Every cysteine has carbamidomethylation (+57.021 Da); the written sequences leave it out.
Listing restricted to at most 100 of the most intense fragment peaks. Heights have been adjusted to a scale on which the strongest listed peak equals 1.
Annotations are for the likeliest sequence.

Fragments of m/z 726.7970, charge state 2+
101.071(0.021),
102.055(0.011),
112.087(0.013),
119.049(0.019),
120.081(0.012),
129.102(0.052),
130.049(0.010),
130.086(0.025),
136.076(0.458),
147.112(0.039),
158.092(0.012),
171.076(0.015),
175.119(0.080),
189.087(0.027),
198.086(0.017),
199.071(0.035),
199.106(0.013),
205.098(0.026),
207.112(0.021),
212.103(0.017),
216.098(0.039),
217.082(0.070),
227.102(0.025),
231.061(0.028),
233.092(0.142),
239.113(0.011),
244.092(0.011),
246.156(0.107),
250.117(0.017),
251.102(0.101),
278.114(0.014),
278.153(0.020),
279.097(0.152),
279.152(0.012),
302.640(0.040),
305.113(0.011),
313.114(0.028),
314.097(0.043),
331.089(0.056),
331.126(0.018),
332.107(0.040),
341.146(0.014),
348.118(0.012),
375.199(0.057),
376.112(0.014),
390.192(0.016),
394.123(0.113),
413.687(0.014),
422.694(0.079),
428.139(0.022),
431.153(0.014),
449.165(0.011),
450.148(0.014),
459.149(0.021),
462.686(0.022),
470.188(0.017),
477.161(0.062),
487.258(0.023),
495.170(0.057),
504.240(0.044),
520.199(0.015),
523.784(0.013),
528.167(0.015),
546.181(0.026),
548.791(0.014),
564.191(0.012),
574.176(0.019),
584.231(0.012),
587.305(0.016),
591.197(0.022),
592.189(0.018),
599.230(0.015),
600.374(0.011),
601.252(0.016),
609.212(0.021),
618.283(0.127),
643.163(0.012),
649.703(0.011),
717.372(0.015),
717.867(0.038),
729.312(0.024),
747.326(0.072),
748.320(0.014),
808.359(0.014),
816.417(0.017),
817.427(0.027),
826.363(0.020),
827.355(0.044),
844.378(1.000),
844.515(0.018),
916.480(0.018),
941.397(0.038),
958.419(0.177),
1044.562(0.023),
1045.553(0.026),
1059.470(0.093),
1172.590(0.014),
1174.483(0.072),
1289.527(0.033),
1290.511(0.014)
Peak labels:
844.378	y7
136.076	Imm-Y
958.419	y8
279.097	b2
618.283	y5
394.123	b3
246.156	y2
251.102	a2
1059.470	y9
175.119	y1
422.694	y7(2+)
747.326	y6
217.082	int(DT)
477.161	b4-H2O
375.199	y3
495.170	b4
827.355	y7-NH3
504.240	y4
314.097	int(DDT-H2O)
332.107	int(DDT)
216.098	int(TN)
941.397	y8-NH3
199.071	int(DT-H2O)
1289.527	y11
231.061	int(DD)
313.114	int(DTN-H2O)
189.087	int(DT-CO)
227.102	int(PE)
729.312	y6-H2O
609.212	b5
826.363	y7-H2O
331.126	int(DTN)
592.189	b5-NH3
212.103	int(NP)
470.188	int(PENE)
198.086	int(TN-H2O)
601.252	y5-NH3
599.230	int(PENEE)
341.146	int(NPE)
376.112	b3-H2O
413.687	y7-H2O(2+)
112.087	Imm-R-NH3
199.106	int(PE-CO)
158.092	y1-NH3
244.092	int(EN)
102.055	Imm-E
Putative peptide: YDDTNPENEEAR
Probability correct: 99%
Not ruled out: none
Modified residues: none | Formula: C58H85N17O27 | Intensity explained: 74% | Bond coverage: 11 of 11 | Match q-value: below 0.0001 | Protein match: glutamine--tRNA ligase (EmuJ_000248300, A0A087W1R7) | Position in protein: 86-97 | Species: Echinococcus multilocularis

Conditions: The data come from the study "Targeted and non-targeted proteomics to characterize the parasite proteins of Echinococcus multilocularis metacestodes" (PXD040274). Biological source: Echinococcus multilocularis. The sample: material: metacestode vesicle tissue; method: nanoLC C18, Q Exactive, data-dependent label-free. Digest: trypsin. How were the ions fragmented? By HCD.